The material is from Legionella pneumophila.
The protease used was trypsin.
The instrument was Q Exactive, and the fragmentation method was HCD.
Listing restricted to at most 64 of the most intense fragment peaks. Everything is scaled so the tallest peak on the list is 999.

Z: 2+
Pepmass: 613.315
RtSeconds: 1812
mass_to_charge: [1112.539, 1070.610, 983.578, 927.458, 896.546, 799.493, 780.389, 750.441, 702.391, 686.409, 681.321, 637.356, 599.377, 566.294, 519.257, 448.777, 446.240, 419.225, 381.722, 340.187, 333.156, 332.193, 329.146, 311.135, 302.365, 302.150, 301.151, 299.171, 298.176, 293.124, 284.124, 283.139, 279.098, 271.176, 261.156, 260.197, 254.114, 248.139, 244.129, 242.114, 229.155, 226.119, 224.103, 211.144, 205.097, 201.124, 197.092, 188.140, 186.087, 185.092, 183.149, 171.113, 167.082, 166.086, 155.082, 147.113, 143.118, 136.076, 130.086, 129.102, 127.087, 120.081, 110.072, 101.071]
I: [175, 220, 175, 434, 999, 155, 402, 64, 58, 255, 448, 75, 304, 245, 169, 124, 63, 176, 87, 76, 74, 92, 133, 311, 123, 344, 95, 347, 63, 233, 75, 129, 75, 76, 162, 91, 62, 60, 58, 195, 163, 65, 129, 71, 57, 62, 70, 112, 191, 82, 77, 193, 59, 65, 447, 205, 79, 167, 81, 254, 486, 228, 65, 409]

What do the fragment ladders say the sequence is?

The uncharged mass of the precursor at m/z 613.315 (2+) is 1224.615 Da.

y ions read from the C-terminal end; the starting point is water plus a proton (19.018):
y1 147.113: +128.095 = K
y2 261.156: +114.043 = N
y3 332.193: +71.037 = A
y4 419.225: +87.032 = S
y5 566.294: +147.069 = F
y6 681.321: +115.027 = D
y7 780.389: +99.068 = V
y8 927.458: +147.069 = F
y10 1112.539: +185.081 = a gap that could be A + N, or G + Q
MH+ - last y ion: 113.08 = L/I

b series (read from the N-terminus; start 1.007, a proton):
b2 171.113: +170.106 = a gap that could be A + V, or G + L/I
b3 299.171: +128.058 = Q
b4 446.240: +147.069 = F

Across the two ladders, b 171.113 to the complement of y 1112.539: 57.02 = G

The sequence assigned to this spectrum is LGQFVDFSANK, and its computed mass is 1224.614 Da. The masses do not tell L from I, so that choice is not read from the ladders.

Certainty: firm
Marked peaks: {"Q immonium": 101.07, "F immonium": 120.08, "y1-H2O+": 129.10, "y1-NH3+": 130.09, "a2+": 143.12, "y1+": 147.11, "b2+": 171.11, "y2-NH3+": 244.13, "y2+": 261.16, "a3+": 271.18, "b3+": 299.17, "y3+": 332.19, "int. GQF": 333.16, "y4+": 419.23, "b4+": 446.24, "y9-H2O++": 519.26, "y5+": 566.29, "y6+": 681.32, "y7+": 780.39, "y8+": 927.46, "y10+": 1112.54}